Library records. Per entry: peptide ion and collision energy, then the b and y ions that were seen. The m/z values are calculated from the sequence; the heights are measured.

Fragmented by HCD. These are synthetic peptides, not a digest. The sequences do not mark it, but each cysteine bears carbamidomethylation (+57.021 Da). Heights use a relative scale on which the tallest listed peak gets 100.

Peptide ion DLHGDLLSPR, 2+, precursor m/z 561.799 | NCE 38
175.119 : 7 y1+ | 229.118 : 1 b2+ | 272.172 : 10 y2+ | 359.204 : 11 y3+
366.177 : 19 b3+ | 423.199 : 8 b4+ | 447.743 : 74 y8++ | 472.288 : 11 y4+
504.285 : 2 y9++ | 538.226 : 6 b5+ | 585.372 : 48 y5+ | 651.310 : 3 b6+
700.399 : 20 y6+ | 757.420 : 100 y7+ | 894.479 : 14 y8+

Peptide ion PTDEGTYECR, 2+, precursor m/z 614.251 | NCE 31
175.119 : 14 y1+ | 199.108 : 31 b2+ | 314.135 : 26 b3+ | 335.150 : 22 y2+
443.177 : 7 b4+ | 464.192 : 8 y3+ | 627.255 : 15 y4+ | 728.303 : 15 y5+
785.325 : 61 y6+ | 914.367 : 57 y7+ | 1029.394 : 100 y8+ | 1130.442 : 91 y9+

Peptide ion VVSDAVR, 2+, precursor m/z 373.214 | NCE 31
175.119 : 16 y1+ | 199.144 : 11 b2+ | 345.224 : 31 y3+ | 460.251 : 6 y4+
547.283 : 100 y5+ | 646.352 : 23 y6+

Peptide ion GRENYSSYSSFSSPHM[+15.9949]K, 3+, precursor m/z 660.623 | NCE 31
147.113 : 12 y1+ | 264.634 : 7 y4++ | 294.148 : 22 y2+ | 308.150 : 5 y5++
310.643 : 3 b5++ | 351.666 : 3 y6++ | 354.159 : 2 b6++ | 425.200 : 14 y7++
431.207 : 15 y3+ | 457.215 : 7 b4+ | 468.716 : 11 y8++ | 479.207 : 6 b8++
512.232 : 13 y9++ | 522.723 : 8 b9++ | 528.260 : 49 y4+ | 593.763 : 3 y10++
615.292 : 27 y5+ | 620.279 : 23 b5+ | 702.324 : 73 y6+ | 707.311 : 33 b6+
794.343 : 100 b7+ | 849.392 : 37 y7+ | 936.424 : 37 y8+ | 957.406 : 42 b8+
1023.456 : 35 y9+ | 1044.438 : 22 b9+ | 1131.470 : 24 b10+ | 1186.520 : 3 y10+
1273.552 : 3 y11+ | 1278.539 : 3 b11+

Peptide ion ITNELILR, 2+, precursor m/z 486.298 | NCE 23
175.119 : 5 y1+ | 215.139 : 40 b2+ | 288.203 : 7 y2+ | 329.182 : 3 b3+
379.232 : 6 y6++ | 401.287 : 13 y3+ | 429.756 : 13 y7++ | 458.225 : 7 b4+
514.371 : 19 y4+ | 571.309 : 5 b5+ | 643.414 : 15 y5+ | 757.457 : 100 y6+
858.504 : 52 y7+

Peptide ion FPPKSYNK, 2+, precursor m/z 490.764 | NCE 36
147.113 : 30 y1+ | 245.128 : 19 b2+ | 261.156 : 17 y2+ | 368.703 : 21 y6++
417.229 : 44 y7++ | 424.219 : 6 y3+ | 511.251 : 36 y4+ | 639.346 : 17 y5+
720.372 : 5 b6+ | 736.399 : 100 y6+ | 833.452 : 10 y7+

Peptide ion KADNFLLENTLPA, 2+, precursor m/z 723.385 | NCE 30
187.108 : 100 y2+ | 300.192 : 2 y3+ | 466.248 : 1 b8++ | 573.793 : 11 b10++
576.278 : 2 b5+ | 689.362 : 7 b6+ | 802.446 : 9 b7+ | 931.488 : 8 b8+
1045.531 : 4 b9+ | 1146.579 : 11 b10+ | 1259.663 : 18 b11+

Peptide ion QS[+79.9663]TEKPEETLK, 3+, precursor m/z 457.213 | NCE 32
147.113 : 54 y1+ | 260.197 : 14 y2+ | 358.695 : 51 y6++ | 361.245 : 20 y3+
422.742 : 28 y7++ | 487.264 : 8 y8++ | 490.287 : 24 y4+ | 537.787 : 8 y9++
619.330 : 25 y5+ | 716.383 : 100 y6+ | 844.477 : 5 y7+

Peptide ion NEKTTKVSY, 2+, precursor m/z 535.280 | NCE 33
182.081 : 62 y1+ | 244.093 : 41 b2+ | 269.113 : 100 y2+ | 401.227 : 21 b7++
413.737 : 21 y7++ | 444.743 : 22 b8++ | 473.235 : 19 b4+ | 478.258 : 19 y8++
496.277 : 17 y4+ | 597.324 : 19 y5+ | 698.372 : 48 y6+ | 702.378 : 22 b6+
801.446 : 33 b7+ | 826.467 : 50 y7+

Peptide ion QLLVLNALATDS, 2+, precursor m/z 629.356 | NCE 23
106.050 : 11 y1+ | 221.077 : 100 y2+ | 242.150 : 37 b2+ | 322.124 : 94 y3+
355.234 : 36 b3+ | 393.162 : 58 y4+ | 454.302 : 31 b4+ | 506.246 : 18 y5+
567.386 : 17 b5+ | 577.283 : 15 y6+ | 681.429 : 13 b6+ | 691.326 : 15 y7+
752.466 : 74 b7+ | 804.410 : 15 y8+ | 865.551 : 50 b8+ | 936.588 : 53 b9+
1037.635 : 19 b10+

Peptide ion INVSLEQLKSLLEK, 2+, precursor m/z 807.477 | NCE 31
147.113 : 19 y1+ | 228.134 : 100 b2+ | 276.155 : 21 y2+ | 327.203 : 21 b3+
389.239 : 16 y3+ | 414.235 : 13 b4+ | 502.324 : 6 y4+ | 527.319 : 5 b5+
544.322 : 3 y9++ | 556.819 : 2 b10++ | 589.356 : 25 y5+ | 600.864 : 7 y10++
644.380 : 32 y11++ | 656.361 : 5 b6+ | 693.914 : 43 y12++ | 717.451 : 24 y6+
734.424 : 2 b13++ | 750.935 : 40 y13++ | 784.420 : 9 b7+ | 830.535 : 18 y7+
897.504 : 9 b8+ | 958.593 : 22 y8+ | 1025.599 : 2 b9+ | 1087.636 : 40 y9+
1112.631 : 6 b10+ | 1200.720 : 22 y10+ | 1225.715 : 6 b11+ | 1287.752 : 57 y11+
1338.799 : 6 b12+ | 1386.820 : 17 y12+ | 1467.842 : 4 b13+ | 1500.863 : 2 y13+